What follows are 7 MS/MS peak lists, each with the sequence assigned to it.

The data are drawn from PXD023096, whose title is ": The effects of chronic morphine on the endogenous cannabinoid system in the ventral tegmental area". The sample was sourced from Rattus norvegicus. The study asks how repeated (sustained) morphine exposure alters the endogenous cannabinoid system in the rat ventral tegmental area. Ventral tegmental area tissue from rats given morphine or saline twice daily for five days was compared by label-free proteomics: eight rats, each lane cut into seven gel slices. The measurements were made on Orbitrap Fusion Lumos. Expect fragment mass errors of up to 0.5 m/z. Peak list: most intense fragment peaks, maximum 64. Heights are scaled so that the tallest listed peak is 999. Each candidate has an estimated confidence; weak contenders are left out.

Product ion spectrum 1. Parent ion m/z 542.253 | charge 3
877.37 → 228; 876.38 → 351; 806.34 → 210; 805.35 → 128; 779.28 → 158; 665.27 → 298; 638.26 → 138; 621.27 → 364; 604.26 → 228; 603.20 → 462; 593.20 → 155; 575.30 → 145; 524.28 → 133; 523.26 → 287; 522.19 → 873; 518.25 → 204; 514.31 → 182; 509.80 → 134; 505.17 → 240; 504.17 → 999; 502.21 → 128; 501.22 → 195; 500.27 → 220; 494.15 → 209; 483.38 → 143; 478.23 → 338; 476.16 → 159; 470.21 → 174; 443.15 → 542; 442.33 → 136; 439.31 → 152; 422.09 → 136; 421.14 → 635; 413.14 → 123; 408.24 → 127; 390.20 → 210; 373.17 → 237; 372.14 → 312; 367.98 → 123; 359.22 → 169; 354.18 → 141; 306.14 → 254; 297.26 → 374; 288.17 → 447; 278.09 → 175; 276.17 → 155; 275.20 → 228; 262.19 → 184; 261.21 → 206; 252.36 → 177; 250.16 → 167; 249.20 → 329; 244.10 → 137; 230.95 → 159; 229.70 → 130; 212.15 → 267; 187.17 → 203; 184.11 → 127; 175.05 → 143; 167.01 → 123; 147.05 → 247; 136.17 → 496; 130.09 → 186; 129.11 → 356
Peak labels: {"147.05": "y1 +K", "390.20": "y3 +QD", "518.25": "y4 +Q", "665.27": "y5 +F", "779.28": "y6 +N", "876.38": "y7 +P", "306.14": "b3 +(-17.03)-QGH", "421.14": "b4 +D", "522.19": "b5 +T", "621.27": "b6 +V", "129.11": "y1-H2O", "244.10": "y2-H2O", "372.14": "y3-H2O", "500.27": "y4-H2O", "504.17": "b5-H2O", "278.09": "a3", "603.20": "y10++ or b6-H2O", "422.09": "b4 isotope", "523.26": "b5 isotope", "877.37": "y7 isotope"}
Ranking: {"(-17.03)-QGHDTVQPNFQQDK": "confident, 99%"}
Cleavages seen: 10 of 13
Order taken from the database: Q1-H3, Q12-D13

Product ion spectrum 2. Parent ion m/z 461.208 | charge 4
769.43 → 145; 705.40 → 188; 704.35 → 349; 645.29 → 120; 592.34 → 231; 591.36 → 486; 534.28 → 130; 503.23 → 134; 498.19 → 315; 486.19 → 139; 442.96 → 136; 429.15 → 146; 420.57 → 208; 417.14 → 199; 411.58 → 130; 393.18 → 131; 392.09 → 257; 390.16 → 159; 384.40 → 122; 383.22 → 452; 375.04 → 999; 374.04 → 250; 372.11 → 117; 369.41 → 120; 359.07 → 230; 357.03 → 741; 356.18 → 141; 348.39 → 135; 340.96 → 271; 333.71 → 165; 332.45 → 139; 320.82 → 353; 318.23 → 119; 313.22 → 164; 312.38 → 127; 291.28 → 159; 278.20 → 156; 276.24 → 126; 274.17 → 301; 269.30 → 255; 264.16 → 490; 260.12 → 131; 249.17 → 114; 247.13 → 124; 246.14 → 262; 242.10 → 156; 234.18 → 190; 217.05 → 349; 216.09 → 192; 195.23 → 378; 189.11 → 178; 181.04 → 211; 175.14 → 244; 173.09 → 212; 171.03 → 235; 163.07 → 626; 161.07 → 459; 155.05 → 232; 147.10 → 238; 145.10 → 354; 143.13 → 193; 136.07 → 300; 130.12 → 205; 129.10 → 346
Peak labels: {"175.14": "y1 +R", "246.14": "y2 +A", "383.22": "y3 +H", "498.19": "y4 +D", "645.29": "y5 +M(+15.99)", "503.23": "y9++", "195.23": "b2 +HG", "264.16": "b3-H3PO4", "278.20": "b5-H3PO4++", "136.07": "imm(Y)", "384.40": "y3 isotope"}
Ranking: {"HGS(+79.97)KYLATASTM(+15.99)DHAR": "probable, 85%", "HGSKYLAT(+79.97)ASTM(+15.99)DHAR": "unlikely, 5%", "HGSKY(+79.97)LATASTM(+15.99)DHAR": "unlikely, 5%"}
Too few site-determining ions to place the modification firmly.
Cleavages seen: 7 of 15
Order taken from the database: H1-G2, S3-A7, T8-T11

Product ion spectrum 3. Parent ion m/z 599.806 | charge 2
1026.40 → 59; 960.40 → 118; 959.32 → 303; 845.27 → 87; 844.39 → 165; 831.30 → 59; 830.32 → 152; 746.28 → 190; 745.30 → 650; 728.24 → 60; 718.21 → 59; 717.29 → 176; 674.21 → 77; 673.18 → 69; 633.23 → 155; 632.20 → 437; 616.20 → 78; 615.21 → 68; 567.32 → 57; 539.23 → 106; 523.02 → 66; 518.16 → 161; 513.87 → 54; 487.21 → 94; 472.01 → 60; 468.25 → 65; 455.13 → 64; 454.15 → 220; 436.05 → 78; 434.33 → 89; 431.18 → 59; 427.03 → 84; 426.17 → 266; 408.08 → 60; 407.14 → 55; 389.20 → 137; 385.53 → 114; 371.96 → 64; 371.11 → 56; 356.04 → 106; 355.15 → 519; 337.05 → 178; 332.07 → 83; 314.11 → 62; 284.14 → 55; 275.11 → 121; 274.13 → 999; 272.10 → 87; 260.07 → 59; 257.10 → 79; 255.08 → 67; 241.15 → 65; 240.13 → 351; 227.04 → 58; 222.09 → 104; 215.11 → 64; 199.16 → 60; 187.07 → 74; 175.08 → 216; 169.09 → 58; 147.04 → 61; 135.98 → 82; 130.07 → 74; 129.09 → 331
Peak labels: {"175.08": "y1 +R", "274.13": "y2 +V", "389.20": "y3 +D", "518.16": "y4 +E", "632.20": "y5 +N", "745.30": "y6 +L", "844.39": "y7 +V", "959.32": "y8 +D", "240.13": "b2 +(-17.03)-QK", "355.15": "b3 +D", "454.15": "b4 +V", "567.32": "b5 +L", "257.10": "y2-NH3", "371.11": "y3-H2O", "615.21": "y5-NH3", "728.24": "y6-NH3", "222.09": "b2-H2O", "337.05": "b3-H2O", "426.17": "a4", "539.23": "a5", "356.04": "b3 isotope", "455.13": "b4 isotope", "633.23": "y5 isotope", "746.28": "y6 isotope", "845.27": "y7 isotope", "960.40": "y8 isotope"}
Ranking: {"(-17.03)-QKDVLNEDVR": "confident, 99%"}
Cleavages seen: 8 of 9
Order taken from the database: Q1-K2

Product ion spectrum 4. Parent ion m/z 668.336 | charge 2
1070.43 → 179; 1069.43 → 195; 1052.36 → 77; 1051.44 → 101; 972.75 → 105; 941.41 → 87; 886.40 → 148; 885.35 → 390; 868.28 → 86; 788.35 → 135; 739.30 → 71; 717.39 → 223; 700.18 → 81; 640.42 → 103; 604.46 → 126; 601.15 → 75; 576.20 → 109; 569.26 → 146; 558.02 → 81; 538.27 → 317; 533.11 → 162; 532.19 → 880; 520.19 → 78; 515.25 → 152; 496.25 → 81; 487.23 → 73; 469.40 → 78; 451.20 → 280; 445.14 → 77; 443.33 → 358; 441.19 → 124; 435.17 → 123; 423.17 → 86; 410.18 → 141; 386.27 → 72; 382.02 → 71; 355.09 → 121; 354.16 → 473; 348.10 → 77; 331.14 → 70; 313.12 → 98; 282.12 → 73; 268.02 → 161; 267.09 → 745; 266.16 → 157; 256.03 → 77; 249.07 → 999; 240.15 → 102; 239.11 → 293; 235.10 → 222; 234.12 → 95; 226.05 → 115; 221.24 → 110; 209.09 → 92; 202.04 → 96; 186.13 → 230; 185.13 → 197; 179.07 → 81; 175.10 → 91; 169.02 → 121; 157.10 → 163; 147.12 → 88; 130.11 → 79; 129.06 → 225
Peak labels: {"147.12": "y1 +K", "234.12": "y2 +S", "348.10": "y3 +N", "435.17": "y4 +S", "532.19": "y5 +P", "717.39": "y7 +GK", "788.35": "y8 +A", "885.35": "y9 +P", "443.33": "y9++", "1069.43": "y11 +PS", "267.09": "b2 +(+42.01)-SH", "451.20": "b4 +PS", "129.06": "y1-H2O", "331.14": "y3-NH3", "515.25": "y5-NH3", "1051.44": "y11-H2O", "249.07": "b2-H2O", "601.15": "b6-H2O", "239.11": "a2", "423.17": "a4", "520.19": "a5", "533.11": "y5 isotope", "886.40": "y9 isotope", "1052.36": "y11-H2O isotope"}
Ranking: {"(+42.01)-SHPSPAGKPSNSK": "confident, 99%"}
Cleavages seen: 9 of 12
Order taken from the database: S1-H2, P3-S4, G7-K8

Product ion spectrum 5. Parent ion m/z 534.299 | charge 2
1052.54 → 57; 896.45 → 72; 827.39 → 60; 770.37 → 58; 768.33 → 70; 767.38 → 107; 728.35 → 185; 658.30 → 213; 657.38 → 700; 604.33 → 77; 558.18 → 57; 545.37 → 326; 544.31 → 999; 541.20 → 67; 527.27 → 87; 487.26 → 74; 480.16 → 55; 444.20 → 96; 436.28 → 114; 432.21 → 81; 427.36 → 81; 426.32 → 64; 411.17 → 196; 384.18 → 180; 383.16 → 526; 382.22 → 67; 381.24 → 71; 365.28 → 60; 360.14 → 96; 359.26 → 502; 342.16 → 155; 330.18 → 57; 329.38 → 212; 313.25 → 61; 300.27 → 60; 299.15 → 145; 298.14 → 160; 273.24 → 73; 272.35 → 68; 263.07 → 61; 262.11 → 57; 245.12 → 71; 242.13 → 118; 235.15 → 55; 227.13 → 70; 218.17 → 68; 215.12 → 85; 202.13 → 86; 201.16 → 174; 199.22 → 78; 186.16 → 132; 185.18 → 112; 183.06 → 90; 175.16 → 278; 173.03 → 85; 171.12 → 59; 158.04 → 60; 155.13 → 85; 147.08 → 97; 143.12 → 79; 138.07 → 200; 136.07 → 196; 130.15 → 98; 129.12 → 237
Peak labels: {"175.16": "y1 +R", "262.11": "y2 +S", "359.26": "y3 +P", "487.26": "y4 +K", "544.31": "y5 +G", "657.38": "y6 +I", "329.38": "y6++", "770.37": "y7 +I", "183.06": "b2 +(-17.03)-QA", "298.14": "b3 +D", "411.17": "b4 +I", "158.04": "y1-NH3", "245.12": "y2-NH3", "342.16": "y3-NH3", "527.27": "y5-NH3", "155.13": "a2", "383.16": "a4", "360.14": "y3 isotope", "545.37": "y5 isotope", "658.30": "y6 isotope"}
Ranking: {"(-17.03)-QADIIGKPSR": "confident, 99%"}
Cleavages seen: 8 of 9
Order taken from the database: Q1-A2

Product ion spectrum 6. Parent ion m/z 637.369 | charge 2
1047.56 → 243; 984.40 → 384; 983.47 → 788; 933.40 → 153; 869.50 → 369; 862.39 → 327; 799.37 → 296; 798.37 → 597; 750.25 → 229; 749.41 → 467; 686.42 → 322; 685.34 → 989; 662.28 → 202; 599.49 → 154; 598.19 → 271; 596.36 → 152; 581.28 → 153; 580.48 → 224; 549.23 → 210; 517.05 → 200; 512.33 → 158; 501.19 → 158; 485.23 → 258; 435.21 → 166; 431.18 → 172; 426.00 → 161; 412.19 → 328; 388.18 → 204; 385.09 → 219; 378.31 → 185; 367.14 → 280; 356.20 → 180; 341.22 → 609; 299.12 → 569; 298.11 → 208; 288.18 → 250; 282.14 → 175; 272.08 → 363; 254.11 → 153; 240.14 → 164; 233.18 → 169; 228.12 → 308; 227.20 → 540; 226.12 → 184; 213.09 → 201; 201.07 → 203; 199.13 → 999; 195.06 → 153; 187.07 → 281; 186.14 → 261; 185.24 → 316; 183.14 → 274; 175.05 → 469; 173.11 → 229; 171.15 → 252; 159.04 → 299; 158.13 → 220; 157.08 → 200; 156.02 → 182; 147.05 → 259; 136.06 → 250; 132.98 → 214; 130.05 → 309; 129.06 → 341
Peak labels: {"175.05": "y1 +R", "288.18": "y2 +I", "435.21": "y3 +M(+15.99)", "549.23": "y4 +N", "662.28": "y5 +L", "749.41": "y6 +S", "862.39": "y7 +L", "933.40": "y8 +A", "1047.56": "y9 +N", "227.20": "b2 +LL", "341.22": "b3 +N", "412.19": "b4 +A", "157.08": "y1-H2O", "199.13": "a2", "750.25": "y6 isotope"}
Ranking: {"LLNALSLNM(+15.99)IR": "confident, 99%"}
Cleavages seen: 9 of 10
Order taken from the database: none

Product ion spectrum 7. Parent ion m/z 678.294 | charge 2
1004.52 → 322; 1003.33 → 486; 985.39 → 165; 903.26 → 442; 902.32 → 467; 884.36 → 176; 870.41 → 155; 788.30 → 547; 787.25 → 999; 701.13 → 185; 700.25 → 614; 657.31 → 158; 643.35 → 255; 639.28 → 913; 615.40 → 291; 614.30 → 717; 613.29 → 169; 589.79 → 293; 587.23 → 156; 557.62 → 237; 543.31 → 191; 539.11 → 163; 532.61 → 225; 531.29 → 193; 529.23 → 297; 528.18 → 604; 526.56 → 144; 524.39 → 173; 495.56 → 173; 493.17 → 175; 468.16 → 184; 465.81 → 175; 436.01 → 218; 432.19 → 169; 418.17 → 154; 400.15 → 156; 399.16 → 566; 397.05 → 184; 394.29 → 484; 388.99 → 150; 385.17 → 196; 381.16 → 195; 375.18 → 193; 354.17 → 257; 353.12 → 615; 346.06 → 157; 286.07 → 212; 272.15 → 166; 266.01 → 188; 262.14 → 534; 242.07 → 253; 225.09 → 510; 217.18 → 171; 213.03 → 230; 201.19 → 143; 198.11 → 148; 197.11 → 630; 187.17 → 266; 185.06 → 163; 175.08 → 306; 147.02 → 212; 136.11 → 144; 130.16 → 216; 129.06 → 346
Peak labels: {"175.08": "y1 +R", "262.14": "y2 +S", "399.16": "y3 +H", "528.18": "y4 +E", "643.35": "y5 +D", "700.25": "y6 +G", "787.25": "y7 +S", "394.29": "y7++", "902.32": "y8 +D", "1003.33": "y9 +T", "225.09": "b2 +(-17.03)-QL", "353.12": "b3 +Q", "381.16": "y3-H2O", "985.39": "y9-H2O", "197.11": "a2", "400.15": "y3 isotope", "701.13": "y6 isotope", "788.30": "y7 isotope", "1004.52": "y9 isotope"}
Ranking: {"(-17.03)-QLQTDSGDEHSR": "confident, 99%"}
Cleavages seen: 10 of 11
Order taken from the database: Q1-L2